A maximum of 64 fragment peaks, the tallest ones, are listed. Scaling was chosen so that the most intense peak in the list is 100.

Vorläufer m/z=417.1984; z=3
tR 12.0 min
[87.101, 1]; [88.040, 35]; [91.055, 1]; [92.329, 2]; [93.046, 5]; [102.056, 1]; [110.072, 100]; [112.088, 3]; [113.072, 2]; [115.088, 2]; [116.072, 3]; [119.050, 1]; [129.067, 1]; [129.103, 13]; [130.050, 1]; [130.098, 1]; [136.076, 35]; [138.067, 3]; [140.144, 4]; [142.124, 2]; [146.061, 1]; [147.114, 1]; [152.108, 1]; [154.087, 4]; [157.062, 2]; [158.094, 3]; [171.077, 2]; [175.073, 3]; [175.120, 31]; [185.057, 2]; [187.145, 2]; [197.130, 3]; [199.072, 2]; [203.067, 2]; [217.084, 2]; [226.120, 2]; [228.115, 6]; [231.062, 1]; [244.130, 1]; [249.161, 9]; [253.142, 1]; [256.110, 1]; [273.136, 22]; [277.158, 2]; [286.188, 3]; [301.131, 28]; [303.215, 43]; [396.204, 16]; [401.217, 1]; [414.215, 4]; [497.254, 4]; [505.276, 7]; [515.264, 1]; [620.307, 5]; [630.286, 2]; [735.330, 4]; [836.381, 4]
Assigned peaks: y_1 (175.120), y_2 (303.215), y_4 (505.276), y_4^2 (253.142), y_5 (620.307), y_6 (735.330), y_7 (836.381), b_2 (301.131), b_3 (414.215), b_4 (515.264), b_5 (630.286), y_1-NH3 (158.094), y_2-NH3 (286.188), y_3-NH3 (401.217), b_3-H2O (396.204), b_4-H2O (497.254), a_2 (273.136), internal DS-CO (175.073), internal DS-H2O (185.057), internal TD-H2O (199.072), internal DS (203.067), internal TD (217.084), internal DD (231.062), internal DK (244.130), internal YL-CO (249.161), internal YL (277.158), immonium D (88.040), immonium H (110.072), immonium R-NH3 (112.088), immonium Y (136.076)
Candidate peptides:
1. HYLTDDSDKR [near certain, 99%]
Modifications: none
Elemental formula: C52H80N16O20
Calculated mass: 1248.5735 Da
Precursor error: -0.1 ppm
Bonds covered: 7 of 9
Measured neutral mass: 1248.573 Da
Residues whose order the peaks leave open: H1-Y2, S7-D8

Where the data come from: Enzymatic digestion was performed using trypsin. How were the ions fragmented? By HCD.